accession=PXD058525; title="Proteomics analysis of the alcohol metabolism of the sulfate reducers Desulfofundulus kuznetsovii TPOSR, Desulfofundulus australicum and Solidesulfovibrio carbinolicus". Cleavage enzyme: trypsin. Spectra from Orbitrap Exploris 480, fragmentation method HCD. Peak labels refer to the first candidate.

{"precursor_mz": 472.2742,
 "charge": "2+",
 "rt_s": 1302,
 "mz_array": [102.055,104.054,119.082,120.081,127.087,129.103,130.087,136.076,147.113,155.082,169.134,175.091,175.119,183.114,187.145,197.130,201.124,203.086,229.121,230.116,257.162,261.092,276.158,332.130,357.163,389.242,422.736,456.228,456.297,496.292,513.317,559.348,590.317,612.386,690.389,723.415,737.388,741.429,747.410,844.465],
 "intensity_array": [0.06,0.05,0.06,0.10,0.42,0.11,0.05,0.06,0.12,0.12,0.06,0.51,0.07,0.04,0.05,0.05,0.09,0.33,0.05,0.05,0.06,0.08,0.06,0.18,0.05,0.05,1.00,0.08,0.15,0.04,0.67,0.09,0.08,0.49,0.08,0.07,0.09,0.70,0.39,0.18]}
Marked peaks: 147.11 = y1 +K, 276.16 = y2 +E, 389.24 = y3 +I, 559.35 = y5 +AV, 690.39 = y6 +M, 747.41 = y7 +G, 844.47 = y8 +P, 422.74 = y8 2+, 197.13 = b2 +VP, 456.23 = b5 +GMA, 129.10 = y1-H2O, 130.09 = y1-NH3, 169.13 = a2, 357.16 = internal PGMA, 102.06 = immonium E, 104.05 = immonium M
Candidate sequences:
  VPGMAVIEK (very likely)
Mods: none; Explained intensity: 35%; Bond coverage: 8 of 8; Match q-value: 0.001; Precursor neutral mass: 942.534 Da; Residues whose order the peaks leave open: none
Probable second peptide in the scan: AMEVGPLAR (2+, m/z 472.26): 175.12 = y1, 203.09 = b2, 332.13 = b3, 456.30 = y4, 513.32 = y5, 612.39 = y6, 741.43 = y7